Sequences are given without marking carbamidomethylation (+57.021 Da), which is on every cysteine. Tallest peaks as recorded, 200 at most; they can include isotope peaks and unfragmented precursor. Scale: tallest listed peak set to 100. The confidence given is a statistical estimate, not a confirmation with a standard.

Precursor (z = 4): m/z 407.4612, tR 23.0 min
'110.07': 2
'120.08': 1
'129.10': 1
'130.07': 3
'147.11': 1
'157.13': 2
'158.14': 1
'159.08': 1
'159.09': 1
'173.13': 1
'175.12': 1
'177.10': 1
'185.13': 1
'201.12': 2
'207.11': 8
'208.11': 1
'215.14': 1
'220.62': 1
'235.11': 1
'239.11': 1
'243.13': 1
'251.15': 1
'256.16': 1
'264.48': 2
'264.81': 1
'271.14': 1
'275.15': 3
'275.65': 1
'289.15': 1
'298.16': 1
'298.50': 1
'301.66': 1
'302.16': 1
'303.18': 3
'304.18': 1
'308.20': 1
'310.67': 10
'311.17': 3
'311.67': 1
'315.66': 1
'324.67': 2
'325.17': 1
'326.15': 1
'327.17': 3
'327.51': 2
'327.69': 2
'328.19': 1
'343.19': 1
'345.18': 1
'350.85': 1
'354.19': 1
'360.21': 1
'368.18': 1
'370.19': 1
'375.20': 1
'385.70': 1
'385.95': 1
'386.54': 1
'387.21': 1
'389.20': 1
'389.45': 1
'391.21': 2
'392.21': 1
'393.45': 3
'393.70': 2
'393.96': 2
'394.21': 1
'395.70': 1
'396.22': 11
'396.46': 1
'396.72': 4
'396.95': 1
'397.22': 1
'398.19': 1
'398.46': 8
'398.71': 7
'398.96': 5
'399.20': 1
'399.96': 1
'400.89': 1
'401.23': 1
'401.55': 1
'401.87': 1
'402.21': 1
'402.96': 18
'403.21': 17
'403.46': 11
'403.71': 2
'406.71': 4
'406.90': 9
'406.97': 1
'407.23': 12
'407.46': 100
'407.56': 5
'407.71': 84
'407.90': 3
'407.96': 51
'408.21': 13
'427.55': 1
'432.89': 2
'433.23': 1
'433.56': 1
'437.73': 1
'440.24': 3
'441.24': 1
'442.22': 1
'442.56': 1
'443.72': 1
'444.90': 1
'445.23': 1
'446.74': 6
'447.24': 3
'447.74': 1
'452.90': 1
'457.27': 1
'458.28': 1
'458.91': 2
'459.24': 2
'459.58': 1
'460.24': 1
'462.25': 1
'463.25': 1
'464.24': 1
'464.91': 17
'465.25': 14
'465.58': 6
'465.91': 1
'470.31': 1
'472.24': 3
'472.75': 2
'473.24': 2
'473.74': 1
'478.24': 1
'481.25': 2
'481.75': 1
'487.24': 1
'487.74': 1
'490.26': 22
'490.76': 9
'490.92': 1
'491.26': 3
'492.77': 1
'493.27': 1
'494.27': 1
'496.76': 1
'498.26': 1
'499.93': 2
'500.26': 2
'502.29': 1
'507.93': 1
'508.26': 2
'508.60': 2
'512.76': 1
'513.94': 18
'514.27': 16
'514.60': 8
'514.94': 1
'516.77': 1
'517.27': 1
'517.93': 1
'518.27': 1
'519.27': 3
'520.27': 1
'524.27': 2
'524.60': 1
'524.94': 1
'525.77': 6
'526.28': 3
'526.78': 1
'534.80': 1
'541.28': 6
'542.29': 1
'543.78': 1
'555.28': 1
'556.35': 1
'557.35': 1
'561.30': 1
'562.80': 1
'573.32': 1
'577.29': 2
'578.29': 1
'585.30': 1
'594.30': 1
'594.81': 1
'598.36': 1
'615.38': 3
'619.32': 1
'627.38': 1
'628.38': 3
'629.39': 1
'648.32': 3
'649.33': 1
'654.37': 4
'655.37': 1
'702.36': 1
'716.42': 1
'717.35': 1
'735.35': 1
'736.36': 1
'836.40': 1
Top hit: SFRWASTHLTHQR (99%)
Modifications: none; Calculated mass: 1625.8175 Da; Error: -1.1 ppm; Backbone bonds with an ion: 12 of 12
Interpreted peaks: 110.07 = immonium H, 120.08 = immonium F, 159.08 = internal AS, 159.09 = immonium W, 175.12 = y(1), 207.11 = a(2), 208.11 = a(2) iso1, 215.14 = internal LT, 220.62 = y(3)^2+, 235.11 = b(2), 239.11 = internal TH, 251.15 = internal HL, 264.48 = y(6)^3+, 264.81 = y(6)^3+ iso1, 271.14 = y(4)^2+, 289.15 = b(4)^2+, 298.16 = y(7)^3+, 298.50 = y(7)^3+ iso1, 303.18 = y(2), 304.18 = y(2) iso1, 315.66 = b(5)-18^2+, 324.67 = b(5)^2+, 325.17 = b(5)^2+ iso1, 326.15 = internal STH, 327.17 = y(8)^3+, 327.51 = y(8)^3+ iso1, 327.69 = y(5)^2+, 328.19 = y(5)^2+ iso1, 343.19 = internal RW, 350.85 = y(9)^3+, 368.18 = b(6)^2+, 385.70 = y(12)^4+, 385.95 = y(12)^4+ iso1, 387.21 = y(6)-18^2+, 391.21 = b(3), 392.21 = b(3) iso1, 396.22 = y(6)^2+, 396.72 = y(6)^2+ iso1, 397.22 = y(6)^2+ iso2, 402.96 = precursor-18^4+, 403.21 = precursor-17^4+, 403.46 = precursor-17^4+ iso1, 403.71 = precursor-17^4+ iso2, 407.46 = precursor^4+, 407.71 = precursor^4+ iso1, 407.96 = precursor^4+ iso2, 408.21 = precursor^4+ iso3, 437.73 = y(7)-18^2+, 440.24 = y(3), 441.24 = y(3) iso1, 442.22 = b(11)^3+, 442.56 = b(11)^3+ iso1, 446.74 = y(7)^2+, 447.24 = y(7)^2+ iso1, 447.74 = y(7)^2+ iso2, 464.91 = y(11)^3+, 465.25 = y(11)^3+ iso1, 465.58 = y(11)^3+ iso2, 465.91 = y(11)^3+ iso3, 478.24 = b(8)-18^2+, 481.25 = y(8)-18^2+, 481.75 = y(8)-18^2+ iso1, 487.24 = b(8)^2+, 487.74 = b(8)^2+ iso1, 490.26 = y(8)^2+, 490.76 = y(8)^2+ iso1, 491.26 = y(8)^2+ iso2, 513.94 = y(12)^3+, 514.27 = y(12)^3+ iso1, 514.60 = y(12)^3+ iso2, 514.94 = y(12)^3+ iso3, 516.77 = y(9)-18^2+, 525.77 = y(9)^2+, 526.28 = y(9)^2+ iso1, 526.78 = y(9)^2+ iso2, 541.28 = y(4), 542.29 = y(4) iso1, 543.78 = b(9)^2+, 577.29 = b(4), 578.29 = b(4) iso1, 585.30 = b(10)-18^2+, 594.30 = b(10)^2+, 594.81 = b(10)^2+ iso1, 648.32 = b(5), 649.33 = b(5) iso1, 654.37 = y(5), 655.37 = y(5) iso1, 717.35 = b(6)-18, 735.35 = b(6), 736.36 = b(6) iso1, 836.40 = b(7)

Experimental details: Conditions of this sample: run type: standard. The spectra were recorded with HCD fragmentation. Sample: chemically synthesised peptides.